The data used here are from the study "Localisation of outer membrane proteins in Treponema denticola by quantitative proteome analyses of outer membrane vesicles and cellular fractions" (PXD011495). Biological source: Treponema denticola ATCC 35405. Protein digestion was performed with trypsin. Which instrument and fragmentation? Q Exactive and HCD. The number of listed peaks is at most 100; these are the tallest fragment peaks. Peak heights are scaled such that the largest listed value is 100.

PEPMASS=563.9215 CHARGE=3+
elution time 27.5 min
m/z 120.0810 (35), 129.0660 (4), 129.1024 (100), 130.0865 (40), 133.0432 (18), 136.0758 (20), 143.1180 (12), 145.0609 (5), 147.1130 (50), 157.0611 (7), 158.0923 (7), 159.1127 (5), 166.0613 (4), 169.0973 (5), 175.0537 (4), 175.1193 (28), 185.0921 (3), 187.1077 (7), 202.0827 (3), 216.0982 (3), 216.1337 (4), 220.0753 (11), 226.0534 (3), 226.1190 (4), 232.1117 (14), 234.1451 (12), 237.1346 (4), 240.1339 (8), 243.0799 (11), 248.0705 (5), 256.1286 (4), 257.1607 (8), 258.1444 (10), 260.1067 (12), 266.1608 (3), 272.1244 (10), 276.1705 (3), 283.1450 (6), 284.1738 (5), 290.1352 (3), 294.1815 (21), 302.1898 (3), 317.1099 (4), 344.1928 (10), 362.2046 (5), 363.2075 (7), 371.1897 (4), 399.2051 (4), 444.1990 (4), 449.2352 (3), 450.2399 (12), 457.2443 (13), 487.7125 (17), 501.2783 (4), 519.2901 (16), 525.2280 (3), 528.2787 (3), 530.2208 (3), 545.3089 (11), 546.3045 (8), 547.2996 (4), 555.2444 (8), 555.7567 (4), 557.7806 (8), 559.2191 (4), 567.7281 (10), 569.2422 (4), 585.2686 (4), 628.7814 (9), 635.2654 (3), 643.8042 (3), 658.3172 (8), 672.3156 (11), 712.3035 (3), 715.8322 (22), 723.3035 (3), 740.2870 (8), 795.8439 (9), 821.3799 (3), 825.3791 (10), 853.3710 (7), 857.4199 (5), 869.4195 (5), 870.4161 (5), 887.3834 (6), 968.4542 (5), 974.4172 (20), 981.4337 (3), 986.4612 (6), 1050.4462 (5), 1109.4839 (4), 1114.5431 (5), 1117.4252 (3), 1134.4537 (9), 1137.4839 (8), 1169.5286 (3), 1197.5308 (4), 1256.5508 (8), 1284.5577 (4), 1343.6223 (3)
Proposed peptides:
1) VC[Carbamidomethyl]SGGDKEREDYFK [confident, 99%]
PTMs: carbamidomethylation on C2
Formula: C71H108N20O26S
Mass error: -2.2 ppm
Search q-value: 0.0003
Protein: Oligopeptidase F (pepF, Q73JD6)
Protein's organism: Treponema denticola
Measured neutral mass: 1688.743 Da
Residues whose order the peaks leave open: G5-D6, R9-D11
Fragment ions: 120.08 imm F, 129.10 y1-H2O, 130.09 y1-NH3, 133.04 imm C(cam), 136.08 imm Y, 147.11 y1, 202.08 int SGG, 232.11 a2, 260.11 b2, 276.17 y2-H2O, 294.18 y2, 317.11 int SGGD, 457.24 y3, 530.22 int ERED, 555.24 y4-NH3, 557.78 y8 2+, 643.80 y10 2+, 672.32 y11 2+, 715.83 y12 2+, 795.84 y13 2+, 857.42 y6, 968.45 y7-H2O, 986.46 y7, 1343.62 y11